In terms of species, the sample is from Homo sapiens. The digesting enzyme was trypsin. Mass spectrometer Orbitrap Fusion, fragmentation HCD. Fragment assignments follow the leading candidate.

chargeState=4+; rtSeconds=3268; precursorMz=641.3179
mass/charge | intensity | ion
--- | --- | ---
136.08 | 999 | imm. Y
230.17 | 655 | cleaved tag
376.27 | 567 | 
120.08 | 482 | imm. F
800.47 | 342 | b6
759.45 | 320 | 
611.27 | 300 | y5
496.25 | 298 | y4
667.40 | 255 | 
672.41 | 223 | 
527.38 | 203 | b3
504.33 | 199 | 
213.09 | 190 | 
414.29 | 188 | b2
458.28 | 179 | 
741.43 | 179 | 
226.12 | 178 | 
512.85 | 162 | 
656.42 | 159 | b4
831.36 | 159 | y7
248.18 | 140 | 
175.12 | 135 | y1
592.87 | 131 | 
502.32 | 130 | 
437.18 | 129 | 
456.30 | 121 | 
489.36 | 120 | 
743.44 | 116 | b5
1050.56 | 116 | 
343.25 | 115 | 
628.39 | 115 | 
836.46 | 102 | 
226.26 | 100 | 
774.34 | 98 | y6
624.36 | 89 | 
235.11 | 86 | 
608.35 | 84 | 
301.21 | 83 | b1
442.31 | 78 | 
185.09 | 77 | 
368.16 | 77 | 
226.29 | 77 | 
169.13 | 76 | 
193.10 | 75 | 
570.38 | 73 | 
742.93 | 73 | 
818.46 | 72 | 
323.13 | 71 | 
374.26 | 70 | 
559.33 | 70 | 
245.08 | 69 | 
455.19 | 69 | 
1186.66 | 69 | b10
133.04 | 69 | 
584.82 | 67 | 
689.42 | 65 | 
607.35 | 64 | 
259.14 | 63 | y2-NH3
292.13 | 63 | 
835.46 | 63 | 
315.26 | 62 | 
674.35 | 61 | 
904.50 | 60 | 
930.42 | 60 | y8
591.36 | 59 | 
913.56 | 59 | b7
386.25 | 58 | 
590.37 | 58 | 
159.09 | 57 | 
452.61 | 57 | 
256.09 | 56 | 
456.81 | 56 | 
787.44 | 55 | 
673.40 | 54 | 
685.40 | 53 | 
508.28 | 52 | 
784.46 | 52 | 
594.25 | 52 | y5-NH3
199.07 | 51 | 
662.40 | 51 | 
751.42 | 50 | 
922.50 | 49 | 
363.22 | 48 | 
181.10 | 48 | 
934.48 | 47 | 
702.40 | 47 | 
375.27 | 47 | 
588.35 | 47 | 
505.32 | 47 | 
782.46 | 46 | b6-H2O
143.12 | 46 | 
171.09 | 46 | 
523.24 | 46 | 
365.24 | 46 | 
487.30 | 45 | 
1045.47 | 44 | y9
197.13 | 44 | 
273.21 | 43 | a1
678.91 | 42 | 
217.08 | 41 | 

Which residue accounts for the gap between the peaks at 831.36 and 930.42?
Here the gap is 99.06, a match for valine (V) with its residue mass of 99.07.

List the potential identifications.
- (tmt)-ALIESGLGTDFSPDVGYN(deam)GYTR (99%)

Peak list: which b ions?
b1, b2, b3, b4, b5, b6, b7 and b10.

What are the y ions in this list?
y1, y4, y5, y6, y7, y8 and y9.

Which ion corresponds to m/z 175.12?
m/z 175.12 is y1: the last residue (R), charge 1+.

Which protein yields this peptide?
Presequence protease, mitochondrial (PITRM1, Q5JRX3), residues 364 to 385.